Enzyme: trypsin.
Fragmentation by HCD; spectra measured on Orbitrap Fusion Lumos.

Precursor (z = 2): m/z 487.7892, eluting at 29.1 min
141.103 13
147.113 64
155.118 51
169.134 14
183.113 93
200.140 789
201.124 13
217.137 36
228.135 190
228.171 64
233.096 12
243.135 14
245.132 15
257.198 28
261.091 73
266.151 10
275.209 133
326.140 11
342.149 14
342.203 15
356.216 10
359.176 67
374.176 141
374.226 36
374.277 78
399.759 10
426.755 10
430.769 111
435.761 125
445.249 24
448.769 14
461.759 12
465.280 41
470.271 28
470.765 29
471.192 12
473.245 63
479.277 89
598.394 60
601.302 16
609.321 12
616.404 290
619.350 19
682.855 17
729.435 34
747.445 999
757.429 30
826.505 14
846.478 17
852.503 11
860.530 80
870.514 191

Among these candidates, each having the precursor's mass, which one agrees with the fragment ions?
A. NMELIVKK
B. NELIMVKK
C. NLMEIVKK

NLMEIVKK, labeled C.

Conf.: confident, 99%
Matched peaks:
m/z 747.445: y6
m/z 200.140: a2
m/z 616.404: y5
m/z 228.135: b2
m/z 374.176: internal LME
m/z 275.209: y2
m/z 430.769: y7(2+)
m/z 479.277: p-NH3(2+)
m/z 860.530: y7
m/z 374.277: y3
m/z 261.091: internal ME
m/z 359.176: b3
m/z 228.171: internal VK
m/z 147.113: y1
m/z 473.245: internal MEIV
m/z 598.394: y5-H2O
m/z 217.137: internal LM-CO
m/z 374.226: y6(2+)
m/z 729.435: y6-H2O
m/z 257.198: y2-H2O
m/z 601.302: b5
m/z 342.203: internal EIV
m/z 245.132: internal LM
m/z 243.135: internal EI
m/z 342.149: b3-NH3
m/z 471.192: b4-NH3
m/z 233.096: internal ME-CO